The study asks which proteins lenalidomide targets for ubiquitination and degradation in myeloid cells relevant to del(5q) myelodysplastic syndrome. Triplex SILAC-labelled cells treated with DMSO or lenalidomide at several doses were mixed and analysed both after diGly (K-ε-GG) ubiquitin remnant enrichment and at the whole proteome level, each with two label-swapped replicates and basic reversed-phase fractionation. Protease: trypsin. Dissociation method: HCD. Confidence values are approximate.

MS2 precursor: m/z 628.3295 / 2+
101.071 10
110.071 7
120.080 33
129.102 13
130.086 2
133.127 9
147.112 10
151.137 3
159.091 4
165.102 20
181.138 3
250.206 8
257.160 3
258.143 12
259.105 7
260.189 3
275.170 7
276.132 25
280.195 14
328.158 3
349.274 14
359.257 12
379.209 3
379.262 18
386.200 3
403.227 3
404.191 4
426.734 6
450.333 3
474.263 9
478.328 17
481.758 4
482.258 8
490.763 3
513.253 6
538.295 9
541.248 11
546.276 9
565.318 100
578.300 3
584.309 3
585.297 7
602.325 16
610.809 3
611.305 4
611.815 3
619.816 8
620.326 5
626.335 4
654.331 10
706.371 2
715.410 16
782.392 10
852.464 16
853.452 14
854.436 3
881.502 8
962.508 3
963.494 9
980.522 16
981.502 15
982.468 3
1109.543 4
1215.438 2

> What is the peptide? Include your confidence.
1. FQQHIQAQQK (0.99)

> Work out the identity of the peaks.
Imm-Q = 101.071, Imm-H = 110.071, Imm-F = 120.080, y1-18 = 129.102, y1-17 = 130.086, y1 = 147.112, y2-18 = 257.160, y2-17 = 258.143, b2-17 = 259.105, y2 = 275.170, b2 = 276.132, internal QAQ = 328.158, internal QHI = 379.209, y3-17 = 386.200, y3 = 403.227, b3 = 404.191, y7^2+ = 426.734, y4 = 474.263, y8^2+ = 490.763, a4 = 513.253, b4 = 541.248, y5-17 = 585.297, y5 = 602.325, precursor-17^2+ = 619.816, a5 = 626.335, b5 = 654.331, y6 = 715.410, b6 = 782.392, y7 = 852.464, y8-17 = 963.494, y8 = 980.522, b9 = 1109.543

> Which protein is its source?
Serine/threonine-protein kinase TAO1 (TAOK1, Q7L7X3), residues 536 to 545.

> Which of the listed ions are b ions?
b2, b3, b4, b5, b6 and b9.

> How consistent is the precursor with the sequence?
With a calculated m/z of 628.3307, the error comes to -2.0 ppm.

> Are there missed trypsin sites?
There are none.